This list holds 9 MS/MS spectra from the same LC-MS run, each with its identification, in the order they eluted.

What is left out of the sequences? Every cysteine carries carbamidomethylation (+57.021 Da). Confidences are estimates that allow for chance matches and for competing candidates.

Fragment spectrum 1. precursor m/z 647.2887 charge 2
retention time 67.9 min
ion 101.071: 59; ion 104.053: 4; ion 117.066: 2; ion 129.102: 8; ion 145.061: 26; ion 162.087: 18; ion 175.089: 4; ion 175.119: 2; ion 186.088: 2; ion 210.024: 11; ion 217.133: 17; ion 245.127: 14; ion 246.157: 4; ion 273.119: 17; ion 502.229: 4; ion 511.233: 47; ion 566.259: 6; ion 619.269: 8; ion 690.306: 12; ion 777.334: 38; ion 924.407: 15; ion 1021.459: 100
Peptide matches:
1. SGQPFSAEDEAR - 99%
Assignments:
m/z 101.071: Imm-Q
m/z 117.066: a2
m/z 145.061: b2
m/z 175.119: y1
m/z 186.088: int(GQ)
m/z 245.127: a3
m/z 246.157: y2
m/z 273.119: b3
m/z 502.229: y9-H2O²⁺
m/z 511.233: y9²⁺
m/z 566.259: y10-H2O²⁺
m/z 619.269: y5
m/z 690.306: y6
m/z 777.334: y7
m/z 924.407: y8
m/z 1021.459: y9

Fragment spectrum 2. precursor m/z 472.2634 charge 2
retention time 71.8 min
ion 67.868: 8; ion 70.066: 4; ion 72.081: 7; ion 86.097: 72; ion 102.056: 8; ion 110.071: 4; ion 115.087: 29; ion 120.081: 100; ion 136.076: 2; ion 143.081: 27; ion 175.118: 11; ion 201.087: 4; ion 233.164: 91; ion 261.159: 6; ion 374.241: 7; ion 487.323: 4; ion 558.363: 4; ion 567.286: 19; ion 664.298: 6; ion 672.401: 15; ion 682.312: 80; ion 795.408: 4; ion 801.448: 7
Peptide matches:
1. AAENALNLK - 99%
Assignments:
m/z 86.097: Imm-L/I
m/z 102.056: Imm-E
m/z 115.087: a2
m/z 143.081: b2
m/z 374.241: y3
m/z 487.323: y4
m/z 558.363: y5
m/z 672.401: y6
m/z 801.448: y7

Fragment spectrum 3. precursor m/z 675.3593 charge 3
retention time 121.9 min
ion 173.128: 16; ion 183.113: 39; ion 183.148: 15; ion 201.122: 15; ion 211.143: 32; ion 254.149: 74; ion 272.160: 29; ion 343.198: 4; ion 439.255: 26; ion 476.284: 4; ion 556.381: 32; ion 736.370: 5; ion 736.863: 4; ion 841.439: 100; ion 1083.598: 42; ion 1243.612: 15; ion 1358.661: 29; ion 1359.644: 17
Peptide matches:
1. ISAAPLIDCPACQAPALKK - 90%
Assignments:
m/z 173.128: a2
m/z 183.113: b2-H2O
m/z 183.148: int(PL-CO)
m/z 201.122: b2
m/z 211.143: int(PL)
m/z 254.149: b3-H2O
m/z 272.160: b3
m/z 343.198: b4
m/z 439.255: int(PLID)
m/z 556.381: y5
m/z 736.370: y13²⁺
m/z 841.439: y15²⁺
m/z 1083.598: y10
m/z 1243.612: y11
m/z 1358.661: y12

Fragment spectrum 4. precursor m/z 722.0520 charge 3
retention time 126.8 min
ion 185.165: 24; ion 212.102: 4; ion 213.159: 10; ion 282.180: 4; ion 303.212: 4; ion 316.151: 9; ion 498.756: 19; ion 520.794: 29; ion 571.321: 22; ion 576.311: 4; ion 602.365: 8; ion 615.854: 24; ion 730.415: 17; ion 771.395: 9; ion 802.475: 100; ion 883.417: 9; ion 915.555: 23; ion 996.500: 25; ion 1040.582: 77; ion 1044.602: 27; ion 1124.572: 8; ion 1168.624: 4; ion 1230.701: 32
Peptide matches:
1. VKEFTDYIQPNVQVAEKR - 90%
Assignments:
m/z 212.102: int(PN)
m/z 303.212: y2
m/z 498.756: b8²⁺
m/z 520.794: y9²⁺
m/z 576.311: y10-NH3²⁺
m/z 602.365: y5
m/z 730.415: y6
m/z 771.395: y13-H2O²⁺
m/z 883.417: b7
m/z 996.500: b8
m/z 1040.582: y9
m/z 1124.572: b9
m/z 1168.624: y10

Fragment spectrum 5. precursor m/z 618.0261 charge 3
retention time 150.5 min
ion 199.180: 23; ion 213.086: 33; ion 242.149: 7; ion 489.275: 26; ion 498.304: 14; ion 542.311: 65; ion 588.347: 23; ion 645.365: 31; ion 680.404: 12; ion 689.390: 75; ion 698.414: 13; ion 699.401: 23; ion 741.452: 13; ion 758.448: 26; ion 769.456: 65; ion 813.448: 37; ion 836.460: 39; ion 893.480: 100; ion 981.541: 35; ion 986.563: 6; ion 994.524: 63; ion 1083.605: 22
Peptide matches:
1. RLLDLSAPDIIVRNEK - 90%
Assignments:
m/z 498.304: b4
m/z 542.311: y9²⁺
m/z 645.365: y5
m/z 680.404: b6-H2O
m/z 698.414: b6
m/z 758.448: y6
m/z 769.456: b7
m/z 981.541: b9
m/z 986.563: y8
m/z 1083.605: y9
Apparently also in the isolation window: AGLTGFTVSNLR (2+, m/z 618.34): b3 242.149, y4 489.275, y5 588.347, y6 689.390, y7 836.460, y8 893.480, y9 994.524

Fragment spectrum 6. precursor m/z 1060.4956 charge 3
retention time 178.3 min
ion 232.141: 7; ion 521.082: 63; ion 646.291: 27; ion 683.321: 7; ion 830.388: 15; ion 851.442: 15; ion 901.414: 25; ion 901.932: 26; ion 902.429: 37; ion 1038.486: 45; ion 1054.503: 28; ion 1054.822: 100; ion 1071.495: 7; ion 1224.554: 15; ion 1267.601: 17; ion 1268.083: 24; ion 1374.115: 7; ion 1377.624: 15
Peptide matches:
1. NRYPDLSSLTDDALEQHWHAFGHQEGR - 90%
Assignments:
m/z 232.141: y2
m/z 646.291: b5
m/z 683.321: y6
m/z 830.388: y7
m/z 901.414: y8
m/z 901.932: y15²⁺
m/z 902.429: y15²⁺+i
m/z 1038.486: y9
m/z 1054.503: precursor-H2O³⁺
m/z 1054.822: precursor-NH3³⁺
m/z 1071.495: b18²⁺
m/z 1224.554: y10
m/z 1267.601: y22²⁺
m/z 1377.624: b12

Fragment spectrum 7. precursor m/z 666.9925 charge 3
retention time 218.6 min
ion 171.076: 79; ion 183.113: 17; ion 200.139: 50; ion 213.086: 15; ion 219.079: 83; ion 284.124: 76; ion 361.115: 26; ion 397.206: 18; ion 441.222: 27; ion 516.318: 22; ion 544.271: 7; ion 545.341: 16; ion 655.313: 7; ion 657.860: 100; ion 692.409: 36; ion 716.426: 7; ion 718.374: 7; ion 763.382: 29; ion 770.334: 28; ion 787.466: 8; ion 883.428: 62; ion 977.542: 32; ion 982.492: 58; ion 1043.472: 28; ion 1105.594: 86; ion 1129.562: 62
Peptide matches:
1. DMGGLPDALFVIDVDHER - 90%
Assignments:
m/z 219.079: a2
m/z 284.124: int(PDA)
m/z 361.115: b4
m/z 397.206: int(LPDA)
m/z 441.222: y3
m/z 544.271: int(PDALF)
m/z 655.313: y5
m/z 763.382: y13²⁺
m/z 770.334: y6
m/z 883.428: y7
m/z 982.492: y8
m/z 1129.562: y9

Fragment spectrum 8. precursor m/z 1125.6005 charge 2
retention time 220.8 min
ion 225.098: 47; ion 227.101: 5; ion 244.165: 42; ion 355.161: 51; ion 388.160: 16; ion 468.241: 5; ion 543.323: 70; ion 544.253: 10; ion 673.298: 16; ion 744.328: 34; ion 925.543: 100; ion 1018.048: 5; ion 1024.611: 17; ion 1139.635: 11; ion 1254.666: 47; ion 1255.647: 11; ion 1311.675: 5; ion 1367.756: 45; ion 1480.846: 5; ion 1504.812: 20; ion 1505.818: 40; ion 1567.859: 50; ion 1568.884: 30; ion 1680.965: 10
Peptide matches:
1. SQPEQLSLLDDVPATLPALSR - 99%
Assignments:
m/z 227.101: int(PE)
m/z 355.161: int(QPE)
m/z 468.241: int(PEQL)
m/z 543.323: y5
m/z 925.543: y9
m/z 1018.048: y19²⁺
m/z 1024.611: y10
m/z 1139.635: y11
m/z 1254.666: y12
m/z 1367.756: y13
m/z 1480.846: y14
m/z 1567.859: y15
m/z 1680.965: y16

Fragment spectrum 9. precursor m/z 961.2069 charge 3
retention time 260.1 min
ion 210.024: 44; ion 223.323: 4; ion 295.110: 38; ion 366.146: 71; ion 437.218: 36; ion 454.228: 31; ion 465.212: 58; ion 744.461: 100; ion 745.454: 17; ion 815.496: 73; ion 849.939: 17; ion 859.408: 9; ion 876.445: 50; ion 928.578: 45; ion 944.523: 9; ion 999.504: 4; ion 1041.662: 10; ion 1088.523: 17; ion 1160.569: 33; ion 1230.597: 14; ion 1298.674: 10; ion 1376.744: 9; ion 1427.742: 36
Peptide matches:
1. YMAVPAGLDPLVALADTAALIAGGLTGLVK - 90%
Assignments:
m/z 295.110: b2
m/z 366.146: b3
m/z 437.218: a4
m/z 454.228: int(PAGLD)
m/z 465.212: b4
m/z 744.461: y8
m/z 815.496: y9
m/z 928.578: y10
m/z 1041.662: y11
m/z 1298.674: b13

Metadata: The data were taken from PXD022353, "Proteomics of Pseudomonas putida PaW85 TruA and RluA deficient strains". Derived from Pseudomonas putida KT2440. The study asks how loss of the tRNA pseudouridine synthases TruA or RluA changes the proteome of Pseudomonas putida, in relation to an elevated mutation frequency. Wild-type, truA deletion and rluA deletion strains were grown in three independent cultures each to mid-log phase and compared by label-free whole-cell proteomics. Experimental condition: strain: PaW85 (KT2440 isogenic); material: whole cells; genotype: truA deletion; medium: M9 glucose + casamino acids; time: mid-log phase. Digestion of the proteins employed trypsin. Instrument of acquisition: LTQ Orbitrap XL.